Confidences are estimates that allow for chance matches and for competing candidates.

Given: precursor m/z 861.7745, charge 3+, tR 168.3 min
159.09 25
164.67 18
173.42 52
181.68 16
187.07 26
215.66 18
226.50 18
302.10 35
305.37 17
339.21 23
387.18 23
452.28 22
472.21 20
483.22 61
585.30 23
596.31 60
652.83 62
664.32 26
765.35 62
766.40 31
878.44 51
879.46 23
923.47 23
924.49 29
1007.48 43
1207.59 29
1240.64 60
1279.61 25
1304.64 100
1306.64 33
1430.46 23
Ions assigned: imm. W (159.09); internal EG (187.07); b6 (483.22); b7 (596.31); y11^2+ (652.83); y5 (664.32); y6 (765.35); b9 (766.40); y7 (878.44); y8 (1007.48); y10 (1207.59); y11-64 (1240.64); y11 (1304.64)
Peptide: AGAPEGIIGWIDVPSLELTNEVM(ox)R
P(correct): 0.90
Mods: oxidation on M23; Chemical formula: C114H183N29O37S; Monoisotopic mass: 2582.3050 Da; Precursor mass error: -1.3 ppm; Bond coverage: 9 of 23; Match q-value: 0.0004; Neutral mass: 2582.302 Da; Residues whose order the peaks leave open: A1-G6, I8-G9, W10-V13, S15-L16, N20-R24

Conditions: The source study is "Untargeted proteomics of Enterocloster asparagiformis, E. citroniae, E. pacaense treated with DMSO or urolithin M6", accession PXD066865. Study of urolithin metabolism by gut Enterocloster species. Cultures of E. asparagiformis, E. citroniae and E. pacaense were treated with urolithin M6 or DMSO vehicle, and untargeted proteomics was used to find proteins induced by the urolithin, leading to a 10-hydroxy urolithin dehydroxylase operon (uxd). Digestion enzyme: trypsin. These spectra were measured on Orbitrap Fusion.